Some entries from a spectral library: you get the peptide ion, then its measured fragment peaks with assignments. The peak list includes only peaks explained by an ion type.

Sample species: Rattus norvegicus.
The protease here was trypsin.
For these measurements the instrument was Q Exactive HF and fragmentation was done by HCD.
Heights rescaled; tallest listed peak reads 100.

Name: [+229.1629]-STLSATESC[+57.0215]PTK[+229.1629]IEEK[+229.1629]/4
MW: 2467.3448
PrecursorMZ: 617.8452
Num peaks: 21
102.056 11 immonium E
133.043 12 immonium C(cam)
230.171 47 intact tag
376.276 39 y1
434.941 8 y7+++
505.321 14 y2
531.336 14 b3
560.319 6 y10+++
600.365 9 b4-H2O
634.364 12 y3
651.907 100 y7++
689.404 23 b5
731.926 11 y8++
732.426 13 y8++ 13C
747.440 11 y4
772.442 11 b6-H2O
775.438 24 y9++
790.458 14 b6
839.967 10 y10++
919.495 9 b7
988.522 8 b8-H2O
Confidence: 99%

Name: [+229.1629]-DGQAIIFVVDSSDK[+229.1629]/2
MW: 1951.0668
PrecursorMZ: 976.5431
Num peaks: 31
120.081 8 immonium F
230.171 60 intact tag
345.197 25 b1
376.276 100 y1
402.220 7 b2
491.302 9 y2
502.285 7 a3
530.278 29 b3
573.321 11 a4
578.336 11 y3
601.316 47 b4
665.369 60 y4
686.408 13 a5
714.400 63 b5
780.396 24 y5
799.495 6 a6
827.484 49 b6
879.465 28 y6
967.535 20 prec-H2O++
974.553 28 b7
1073.621 23 b8
1125.601 35 y8
1172.692 12 b9
1238.687 30 y9
1287.719 27 b10
1351.762 11 y10
1374.760 4 b11
1422.813 8 y11
1423.828 9 y11 13C
1576.807 18 b13
1607.883 8 y13
Confidence: 99%

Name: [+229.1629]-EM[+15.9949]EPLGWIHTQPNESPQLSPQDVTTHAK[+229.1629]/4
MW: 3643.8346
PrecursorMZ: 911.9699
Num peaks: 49
110.072 56 immonium H
159.092 18 immonium W
226.119 39 internal QP
230.170 26 intact tag
292.689 29 y3++
341.146 45 internal PNE
376.276 58 y1
393.737 23 y5++
426.235 14 internal SPQL
428.178 26 internal PNES
440.214 15 internal PQDV
443.273 21 y6++
447.314 73 y2
584.374 63 y3
613.342 100 y9++
635.289 18 b3
656.858 31 y10++
669.841 34 b9++
685.421 40 y4
711.360 20 b10-H2O++
720.368 32 b10++
775.388 38 b11-H2O++
784.393 60 b11++
786.470 62 y5
825.956 52 y13++
869.470 22 y14++
885.544 18 y6
895.973 30 prec-CH4SO++++
896.224 56 prec-CH4SO++++ 13C
896.472 54 prec-CH4SO++++ 13C2
902.455 23 b6
907.470 19 prec-H2O++++
907.720 36 prec-NH3++++
907.969 51 prec-NH3++++ 13C
954.462 22 b14++
988.976 28 b15-H2O++
997.980 49 b15++
1000.566 19 y7
1039.543 91 y17++
1088.530 32 b7
1095.065 18 y18-NH3++
1110.535 21 b17++
1111.037 31 b17++ 13C
1167.083 16 b18++
1201.607 71 b8
1202.088 23 b19-NH3++
1210.595 26 b19++
1225.680 75 y9
1312.707 35 y10
Confidence: 98%

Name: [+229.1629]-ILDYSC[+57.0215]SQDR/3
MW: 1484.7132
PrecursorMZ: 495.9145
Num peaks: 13
112.087 20 immonium R-NH3
133.043 18 immonium C(cam)
136.076 98 immonium Y
158.093 18 y1-NH3
175.119 100 y1
230.171 81 intact tag
315.259 13 a1
343.253 27 b1
505.233 33 y4
571.366 91 b3
665.263 30 y5
734.427 21 b4
752.296 13 y6
Confidence: 99%